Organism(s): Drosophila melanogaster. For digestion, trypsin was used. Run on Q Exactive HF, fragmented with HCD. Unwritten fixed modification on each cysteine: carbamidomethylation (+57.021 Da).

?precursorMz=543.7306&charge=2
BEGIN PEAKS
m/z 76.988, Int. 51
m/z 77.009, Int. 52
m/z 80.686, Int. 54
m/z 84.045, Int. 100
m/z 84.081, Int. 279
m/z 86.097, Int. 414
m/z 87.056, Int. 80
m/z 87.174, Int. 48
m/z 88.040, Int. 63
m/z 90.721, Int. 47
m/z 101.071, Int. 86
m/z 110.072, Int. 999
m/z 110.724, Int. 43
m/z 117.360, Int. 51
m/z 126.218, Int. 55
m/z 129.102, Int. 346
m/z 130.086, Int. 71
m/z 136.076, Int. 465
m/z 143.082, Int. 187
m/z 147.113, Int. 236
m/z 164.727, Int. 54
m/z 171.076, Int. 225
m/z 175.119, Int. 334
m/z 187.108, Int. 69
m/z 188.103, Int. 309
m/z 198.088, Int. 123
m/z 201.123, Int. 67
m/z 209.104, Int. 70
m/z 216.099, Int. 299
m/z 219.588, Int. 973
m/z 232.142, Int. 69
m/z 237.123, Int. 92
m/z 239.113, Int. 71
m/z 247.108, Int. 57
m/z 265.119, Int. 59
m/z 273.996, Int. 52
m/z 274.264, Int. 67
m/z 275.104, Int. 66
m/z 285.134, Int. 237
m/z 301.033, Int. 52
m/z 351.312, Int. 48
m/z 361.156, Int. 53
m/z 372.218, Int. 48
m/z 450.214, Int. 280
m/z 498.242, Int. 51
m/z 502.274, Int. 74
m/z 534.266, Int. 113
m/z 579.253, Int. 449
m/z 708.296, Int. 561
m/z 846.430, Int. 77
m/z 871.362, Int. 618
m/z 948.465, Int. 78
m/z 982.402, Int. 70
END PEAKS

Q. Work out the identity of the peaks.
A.
  175.119 y1
  232.142 y2
  450.214 y4
  579.253 y5
  708.296 y6
  871.362 y7
  216.099 b2
  198.088 b2-H2O
  361.156 b3-H2O
  87.056 a1
  188.103 a2
  84.045 imm(E-H2O)
  136.076 imm(Y)

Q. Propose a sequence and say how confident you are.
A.
1. NTYEEMSGR [near certain, 99%]

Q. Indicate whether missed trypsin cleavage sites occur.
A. No.

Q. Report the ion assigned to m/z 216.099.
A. At m/z 216.099 the ion is b2, which denotes the first 2 residues (NT), charge 1+.

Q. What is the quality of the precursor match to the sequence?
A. Compared with the calculated m/z (543.7297), the error amounts to +1.7 ppm.

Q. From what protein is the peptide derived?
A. ATP-dependent Clp protease proteolytic subunit (ClpP, Q9VKY3), residues 186 to 194.